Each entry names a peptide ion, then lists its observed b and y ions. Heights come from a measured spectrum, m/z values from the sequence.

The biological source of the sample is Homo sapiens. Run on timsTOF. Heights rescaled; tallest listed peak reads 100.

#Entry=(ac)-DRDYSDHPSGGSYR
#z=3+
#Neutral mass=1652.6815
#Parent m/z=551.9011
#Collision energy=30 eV
mass	norm. int.	Ion
626.289	100	y6
794.295	76	b6
723.342	67	y7
931.354	59	b7
658.761	44	b12++
362.175	44	y7++
466.181	38	b7++
539.257	37	y5
558.223	34	b9++
514.707	33	b8++
425.214	32	y3
430.704	32	y8++
531.734	32	y10++
613.265	31	y11++
670.779	30	y12++
679.268	25	b5
429.173	25	b3
586.734	25	b10++
860.401	22	y8
482.236	21	y4
488.218	20	y9++
213.111	12	y3++
592.236	7	b4

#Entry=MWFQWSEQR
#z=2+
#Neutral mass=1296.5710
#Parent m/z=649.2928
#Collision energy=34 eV
mass	norm. int.	Ion
519.252	100	y4
833.390	92	y6
705.331	86	y5
980.458	70	y7
1166.538	48	y8
465.195	44	b3
593.254	37	b4
303.178	36	y2
779.333	25	b5
432.220	21	y3
318.127	19	b2
866.365	17	b6

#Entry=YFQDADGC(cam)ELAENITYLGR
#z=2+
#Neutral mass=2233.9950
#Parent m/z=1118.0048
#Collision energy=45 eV
mass	norm. int.	Ion
740.289	100	b6
311.139	87	b2
1036.542	84	y9
439.198	65	b3
836.462	63	y7
1199.467	61	b10
232.140	60	y2
609.336	54	y5
1278.669	54	y11
345.224	52	y3
965.505	50	y8
1149.626	50	y10
1495.721	49	y13
722.420	48	y6
508.288	46	y4
554.225	44	b4
1626.674	36	b14
625.262	35	b5
1270.505	32	b11
1086.383	29	b9

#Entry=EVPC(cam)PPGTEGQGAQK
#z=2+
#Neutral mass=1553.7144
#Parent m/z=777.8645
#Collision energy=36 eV
mass	norm. int.	Ion
737.329	100	b7
1229.558	86	y12
1326.611	83	y13
588.310	73	y6
1280.558	73	b13
972.474	62	y10
1069.527	58	y11
717.353	57	y7

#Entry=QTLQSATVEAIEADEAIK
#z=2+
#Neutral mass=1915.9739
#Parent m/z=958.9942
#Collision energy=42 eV
mass	norm. int.	Ion
1187.615	100	y11
730.373	99	b7
958.484	78	b9
959.504	74	y9
1029.521	53	b10
1088.547	53	y10
888.467	41	y8
775.383	39	y7
1288.663	38	y12
1359.700	27	y13

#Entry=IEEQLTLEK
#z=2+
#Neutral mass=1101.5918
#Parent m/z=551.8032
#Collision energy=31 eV
mass	norm. int.	Ion
860.472	100	y7
490.287	54	y4
989.515	35	y8
389.239	33	y3
731.430	32	y6
603.371	29	y5
276.155	19	y2
243.134	14	b2
613.319	14	b5
372.177	8	b3
714.367	8	b6

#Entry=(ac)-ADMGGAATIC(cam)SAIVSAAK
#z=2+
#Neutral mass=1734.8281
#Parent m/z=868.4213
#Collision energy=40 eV
mass	norm. int.	Ion
545.202	100	b6
616.240	70	b7
1120.603	65	y11
229.082	63	b2
1191.640	59	y12
417.144	57	b4
474.165	55	b5
659.409	54	y7
289.187	49	y3
746.441	48	y8
717.287	41	b8
588.372	40	y6
376.219	37	y4
475.287	36	y5
1019.555	29	y10
1319.699	24	y14
1262.677	24	y13
906.471	19	y9

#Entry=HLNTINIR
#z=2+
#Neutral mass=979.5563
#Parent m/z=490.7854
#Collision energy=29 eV
mass	norm. int.	Ion
843.505	100	y7
730.421	92	y6
616.378	28	y5
515.330	16	y4
251.150	10	b2
466.241	10	b4
693.368	10	b6
365.193	9	b3
402.246	8	y3
806.452	6	b7